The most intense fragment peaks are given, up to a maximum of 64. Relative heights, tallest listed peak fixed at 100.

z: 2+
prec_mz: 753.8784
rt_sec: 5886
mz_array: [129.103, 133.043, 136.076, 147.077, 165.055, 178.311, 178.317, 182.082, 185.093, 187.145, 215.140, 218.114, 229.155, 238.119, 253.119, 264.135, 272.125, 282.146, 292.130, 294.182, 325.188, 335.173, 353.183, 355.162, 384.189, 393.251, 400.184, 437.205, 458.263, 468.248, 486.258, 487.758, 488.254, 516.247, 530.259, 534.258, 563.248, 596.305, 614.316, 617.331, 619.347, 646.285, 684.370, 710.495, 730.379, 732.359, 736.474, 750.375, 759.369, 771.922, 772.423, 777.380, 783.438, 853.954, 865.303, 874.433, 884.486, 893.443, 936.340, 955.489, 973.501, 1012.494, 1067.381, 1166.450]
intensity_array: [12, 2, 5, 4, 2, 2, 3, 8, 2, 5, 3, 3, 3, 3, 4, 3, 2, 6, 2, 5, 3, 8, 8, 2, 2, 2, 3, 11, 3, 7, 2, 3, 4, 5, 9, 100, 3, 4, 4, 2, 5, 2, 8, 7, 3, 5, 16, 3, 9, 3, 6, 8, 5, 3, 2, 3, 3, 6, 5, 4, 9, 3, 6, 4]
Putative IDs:
* TIN[+0.9840]GVQYPVPPSAY, probability 0.95
PTMs: deamidation on N3 | Precursor mass error: +1.4 ppm | Measured neutral mass: 1505.742 Da
What each peak is:
imm. Y: 136.076
y1: 182.082
int(PS): 185.093
a2: 187.145
b2: 215.140
y2: 253.119
int(QY-CO): 264.135
int(N[+0.9840]GV): 272.125
int(PPS): 282.146
int(QY): 292.130
int(PVP): 294.182
int(PPSA): 353.183
int(N[+0.9840]GVQ): 400.184
y4: 437.205
a5: 458.263
b5-H2O: 468.248
b5: 486.258
int(VQYP): 488.254
y5-H2O: 516.247
y5: 534.258
b6-H2O: 596.305
b6: 614.316
y7: 730.379
b7-H2O: 759.369
b7: 777.380
b8: 874.433
y8: 893.443
b9-H2O: 955.489
b9: 973.501

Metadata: Sample source (organism): Homo sapiens. Experimental condition: method: Orbitrap Fusion Lumos, chymotrypsin digest, EThcD. The protease used was chymotrypsin. Dissociation method: HCD.